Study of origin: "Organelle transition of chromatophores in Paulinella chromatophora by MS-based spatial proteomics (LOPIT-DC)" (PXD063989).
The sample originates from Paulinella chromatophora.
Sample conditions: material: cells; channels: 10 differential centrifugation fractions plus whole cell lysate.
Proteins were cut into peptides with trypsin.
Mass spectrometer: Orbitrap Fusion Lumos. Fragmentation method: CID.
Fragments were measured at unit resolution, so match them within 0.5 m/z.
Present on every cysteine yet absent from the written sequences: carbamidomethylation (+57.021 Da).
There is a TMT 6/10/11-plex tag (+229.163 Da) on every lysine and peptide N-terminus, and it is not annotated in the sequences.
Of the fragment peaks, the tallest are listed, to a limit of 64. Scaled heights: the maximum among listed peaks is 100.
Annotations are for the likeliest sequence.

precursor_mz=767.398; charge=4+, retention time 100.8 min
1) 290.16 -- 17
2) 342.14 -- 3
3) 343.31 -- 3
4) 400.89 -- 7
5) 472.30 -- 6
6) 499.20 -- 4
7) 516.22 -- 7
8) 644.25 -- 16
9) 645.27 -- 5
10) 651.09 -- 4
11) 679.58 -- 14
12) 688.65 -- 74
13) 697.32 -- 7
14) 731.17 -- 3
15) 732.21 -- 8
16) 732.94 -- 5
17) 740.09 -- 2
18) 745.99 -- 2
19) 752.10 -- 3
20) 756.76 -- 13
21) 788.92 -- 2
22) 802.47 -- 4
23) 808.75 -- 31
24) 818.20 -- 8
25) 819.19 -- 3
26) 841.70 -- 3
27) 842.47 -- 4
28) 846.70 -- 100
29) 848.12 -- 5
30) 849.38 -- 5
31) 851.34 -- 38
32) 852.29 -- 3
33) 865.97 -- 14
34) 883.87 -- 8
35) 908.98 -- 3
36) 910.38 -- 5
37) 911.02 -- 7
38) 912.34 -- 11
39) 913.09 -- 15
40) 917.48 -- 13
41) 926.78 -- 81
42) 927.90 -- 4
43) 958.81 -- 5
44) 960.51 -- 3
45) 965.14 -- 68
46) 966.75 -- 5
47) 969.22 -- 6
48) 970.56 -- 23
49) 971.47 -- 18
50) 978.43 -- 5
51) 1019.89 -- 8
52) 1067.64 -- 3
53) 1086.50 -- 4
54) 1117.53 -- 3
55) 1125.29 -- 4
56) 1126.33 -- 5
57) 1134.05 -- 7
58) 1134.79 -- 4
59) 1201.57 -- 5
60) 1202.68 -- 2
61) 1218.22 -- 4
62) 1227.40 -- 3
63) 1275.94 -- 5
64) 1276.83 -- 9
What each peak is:
* 290.16 = y2
* 516.22 = y4
* 849.38 = y7
* 978.43 = y8
* 688.65 = y11++
* 745.99 = y12++
* 912.34 = y15++
* 969.22 = y16++
* 1134.05 = y19++
* 756.76 = y19+++
* 808.75 = y20+++
* 865.97 = y22+++
* 472.30 = b2
* 644.25 = b4
* 788.92 = b12++
* 846.70 = b13++
* 851.34 = b20+++
* 926.78 = b22+++
* 965.14 = b23+++
* 499.20 = y4-NH3
* 1117.53 = y9-NH3
* 645.27 = b4 isotope
Call: LEGDRQTTLGYIDQLRESFVPEDR (99%)
Elemental formula: C130[13C]4H213N36[15N]O45; Cleavages seen: 12 of 23